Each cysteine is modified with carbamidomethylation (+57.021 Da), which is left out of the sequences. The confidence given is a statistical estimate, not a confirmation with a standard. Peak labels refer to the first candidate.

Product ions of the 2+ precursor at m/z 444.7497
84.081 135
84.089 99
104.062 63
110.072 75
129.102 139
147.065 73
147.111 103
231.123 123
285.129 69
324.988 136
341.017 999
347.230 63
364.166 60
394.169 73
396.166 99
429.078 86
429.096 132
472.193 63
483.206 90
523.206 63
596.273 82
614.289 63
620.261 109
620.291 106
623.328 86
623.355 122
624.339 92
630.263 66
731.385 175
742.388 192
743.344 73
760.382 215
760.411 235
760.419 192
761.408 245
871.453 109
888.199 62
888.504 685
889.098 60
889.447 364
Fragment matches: 84.081 immonium K-NH3 | 110.072 immonium H | 129.102 y1-H2O | 147.111 y1 | 347.230 y3 | 623.328 y5 | 742.388 b6 | 760.411 y6
What it could be: {"KHFESLK": "90%"}
Modified residues: none
Formula: C41H65N11O11
Error: -1.9 ppm
Cleavages seen: 4 of 6
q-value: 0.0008
Species: Helicobacter pylori
Residues the ladder does not order: F3-E4, S5-L6

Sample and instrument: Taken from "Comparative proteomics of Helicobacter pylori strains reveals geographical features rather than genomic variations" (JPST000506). Experimental condition: organism: Helicobacter pylori. Peptides were produced with trypsin as the protease.